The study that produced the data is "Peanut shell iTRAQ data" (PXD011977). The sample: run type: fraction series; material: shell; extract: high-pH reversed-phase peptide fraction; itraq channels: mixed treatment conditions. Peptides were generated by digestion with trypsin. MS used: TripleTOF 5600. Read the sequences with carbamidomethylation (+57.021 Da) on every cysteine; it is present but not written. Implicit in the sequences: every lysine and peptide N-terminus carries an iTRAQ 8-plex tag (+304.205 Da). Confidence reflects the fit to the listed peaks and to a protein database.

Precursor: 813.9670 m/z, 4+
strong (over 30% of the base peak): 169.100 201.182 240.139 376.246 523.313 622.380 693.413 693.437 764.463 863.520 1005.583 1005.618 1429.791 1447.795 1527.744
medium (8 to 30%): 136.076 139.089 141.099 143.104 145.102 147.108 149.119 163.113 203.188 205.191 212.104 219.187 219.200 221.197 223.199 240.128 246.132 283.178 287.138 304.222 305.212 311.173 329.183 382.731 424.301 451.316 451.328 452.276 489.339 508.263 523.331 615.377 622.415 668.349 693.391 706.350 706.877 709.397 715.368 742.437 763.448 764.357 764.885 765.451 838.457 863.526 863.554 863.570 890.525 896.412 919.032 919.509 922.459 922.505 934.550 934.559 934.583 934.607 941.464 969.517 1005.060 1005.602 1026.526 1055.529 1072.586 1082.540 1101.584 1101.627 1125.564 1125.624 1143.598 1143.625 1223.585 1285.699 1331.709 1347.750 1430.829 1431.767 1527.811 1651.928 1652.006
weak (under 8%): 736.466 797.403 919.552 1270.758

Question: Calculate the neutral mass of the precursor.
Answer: From (m/z − 1.00728) × 4 we get 3251.839 Da.

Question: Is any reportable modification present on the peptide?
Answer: No, none.

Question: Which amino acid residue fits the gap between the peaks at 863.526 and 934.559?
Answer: They sit 71.033 apart, and that matches alanine (A) (residue mass 71.037).

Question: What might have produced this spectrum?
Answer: FAVAAVAAPAAATGGAPAAAAKEEEK
Confidence: confident
Runners-up: -

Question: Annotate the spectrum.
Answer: y1 (451.316), y3 (709.397), y4 (838.457), y5 (1270.758), y8^2 (742.437), y10 (1651.928), y13^2 (919.032), y15^2 (1005.060), b1 (452.276), b2 (523.313), b3 (622.380), b4 (693.413), b5 (764.463), b6 (863.526), b7 (934.559), b8 (1005.602), a5 (736.466), int AAPA (311.173), cleaved tag (305.212)